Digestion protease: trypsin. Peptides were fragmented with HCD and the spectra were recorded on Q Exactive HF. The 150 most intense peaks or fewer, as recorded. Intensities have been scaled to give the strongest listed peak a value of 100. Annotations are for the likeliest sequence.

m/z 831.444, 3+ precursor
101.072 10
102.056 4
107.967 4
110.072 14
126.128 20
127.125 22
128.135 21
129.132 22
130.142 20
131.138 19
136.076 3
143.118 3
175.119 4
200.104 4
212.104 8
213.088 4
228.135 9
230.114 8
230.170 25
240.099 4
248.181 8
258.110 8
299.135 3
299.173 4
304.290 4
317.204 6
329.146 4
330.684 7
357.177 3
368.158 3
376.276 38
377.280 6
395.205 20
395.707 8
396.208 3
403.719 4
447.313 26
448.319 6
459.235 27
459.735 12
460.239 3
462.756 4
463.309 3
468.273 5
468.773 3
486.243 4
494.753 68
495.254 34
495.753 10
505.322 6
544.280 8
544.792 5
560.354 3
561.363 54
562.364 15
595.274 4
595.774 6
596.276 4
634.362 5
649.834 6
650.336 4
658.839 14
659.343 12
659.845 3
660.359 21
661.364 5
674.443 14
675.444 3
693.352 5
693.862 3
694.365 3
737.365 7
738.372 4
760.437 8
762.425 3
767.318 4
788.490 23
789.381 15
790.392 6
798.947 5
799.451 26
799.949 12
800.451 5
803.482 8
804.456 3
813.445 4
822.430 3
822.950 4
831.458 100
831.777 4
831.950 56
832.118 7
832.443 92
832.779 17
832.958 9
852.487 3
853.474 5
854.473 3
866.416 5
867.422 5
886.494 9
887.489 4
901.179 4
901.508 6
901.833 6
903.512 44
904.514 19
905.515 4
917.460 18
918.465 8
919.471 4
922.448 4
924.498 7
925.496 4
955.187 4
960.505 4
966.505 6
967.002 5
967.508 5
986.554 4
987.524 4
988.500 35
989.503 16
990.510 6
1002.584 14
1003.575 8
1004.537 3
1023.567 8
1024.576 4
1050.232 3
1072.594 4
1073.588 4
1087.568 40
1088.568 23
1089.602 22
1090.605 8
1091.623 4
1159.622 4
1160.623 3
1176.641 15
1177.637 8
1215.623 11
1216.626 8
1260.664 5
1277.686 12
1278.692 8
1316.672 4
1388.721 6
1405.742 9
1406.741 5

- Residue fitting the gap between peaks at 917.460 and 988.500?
  Difference 71.040, in line with alanine (A) (residue mass 71.037).

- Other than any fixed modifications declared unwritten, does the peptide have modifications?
  Yes. The peptide carries the following: a TMT 6/10/11-plex tag on the N-terminus, oxidation on M3 and a TMT 6/10/11-plex tag on K19.

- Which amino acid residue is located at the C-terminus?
  Lysine, symbol K.

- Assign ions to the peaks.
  {"561.363": "y3", "903.512": "y6", "1087.568": "b8", "376.276": "y1", "988.500": "b7", "447.313": "y2", "230.170": "whole tag", "788.490": "y5", "1088.568": "b8 isotope", "1089.602": "y8", "129.132": "reporter ion", "127.125": "reporter ion", "128.135": "reporter ion", "660.359": "b4", "126.128": "reporter ion", "130.142": "reporter ion", "131.138": "reporter ion", "904.514": "y6 isotope", "917.460": "b6", "989.503": "b7 isotope", "562.364": "y3 isotope", "1176.641": "y9", "674.443": "y4", "1002.584": "y7", "1277.686": "y10", "1215.623": "b9", "101.072": "imm. Q", "886.494": "y6-NH3", "1405.742": "y11", "228.135": "internal-VQ", "1177.637": "y9 isotope", "1023.567": "b8-CH4SO", "1090.605": "y8 isotope", "212.104": "internal-QT-H2O", "258.110": "internal-EQ", "230.114": "internal-QT", "1278.692": "y10 isotope", "918.465": "b6 isotope", "1216.626": "b9 isotope", "924.498": "b7-CH4SO", "990.510": "b7 2nd isotope", "377.280": "y1 isotope", "317.204": "b1", "448.319": "y2 isotope", "1388.721": "y11-NH3", "966.505": "y16++", "967.508": "y16++ 2nd isotope", "661.364": "b4 isotope", "967.002": "y16++ isotope", "1406.741": "y11 isotope", "1260.664": "y10-NH3", "905.515": "y6 2nd isotope", "925.496": "b7-CH4SO isotope", "1024.576": "b8-CH4SO isotope", "329.146": "internal-EQA", "299.173": "internal-QAV", "240.099": "internal-EQ-H2O", "1159.622": "y9-NH3", "1316.672": "b10", "1072.594": "y8-NH3", "200.104": "internal-QA", "102.056": "imm. E", "919.471": "b6 2nd isotope", "960.505": "a7", "675.444": "y4 isotope", "694.365": "y11-H2O++", "357.177": "internal-VEQ", "1160.623": "y9-NH3 isotope"}

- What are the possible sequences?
  [+229.1629]-SPM[+15.9949]VEQAVQTSSVDNLNAK[+229.1629], probability 99%

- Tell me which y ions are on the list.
  y1, y2, y3, y4, y5, y6, y7, y8, y9, y10, y11 and y16.